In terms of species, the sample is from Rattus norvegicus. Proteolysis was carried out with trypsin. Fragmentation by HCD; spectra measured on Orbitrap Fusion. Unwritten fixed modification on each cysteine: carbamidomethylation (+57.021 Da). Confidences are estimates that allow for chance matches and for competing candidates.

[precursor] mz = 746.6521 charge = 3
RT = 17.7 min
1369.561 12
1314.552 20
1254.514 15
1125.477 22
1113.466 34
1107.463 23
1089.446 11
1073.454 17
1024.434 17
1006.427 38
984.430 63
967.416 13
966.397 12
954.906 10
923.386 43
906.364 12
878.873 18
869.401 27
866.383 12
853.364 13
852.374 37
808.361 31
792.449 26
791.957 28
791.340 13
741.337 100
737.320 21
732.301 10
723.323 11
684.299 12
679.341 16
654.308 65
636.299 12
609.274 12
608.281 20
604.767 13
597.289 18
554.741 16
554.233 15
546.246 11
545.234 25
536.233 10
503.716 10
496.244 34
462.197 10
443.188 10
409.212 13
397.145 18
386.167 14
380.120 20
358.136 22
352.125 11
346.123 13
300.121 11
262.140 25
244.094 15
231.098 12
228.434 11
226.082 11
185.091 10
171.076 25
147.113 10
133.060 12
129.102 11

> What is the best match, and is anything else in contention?
DNQIHEADTTEDQSGTSFDK - high

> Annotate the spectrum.
y1-H2O	129.102
y1	147.113
TE internal	231.098
DQ internal	244.094
y2	262.140
TED internal	346.123
b3	358.136
y3	409.212
b8^2	462.197
y4	496.244
b9-H2O^2	503.716
b10-H2O^2	554.233
y5	597.289
b5	608.281
y6-H2O	636.299
y6	654.308
y7-H2O	723.323
b6	737.320
y7	741.337
b7-NH3	791.340
b7	808.361
y8-NH3	852.374
y8	869.401
b8-NH3	906.364
b8	923.386
y9	984.430
b9-H2O	1006.427
b9	1024.434
b10-H2O	1107.463
y10	1113.466
b10	1125.477
b11	1254.514
b12	1369.561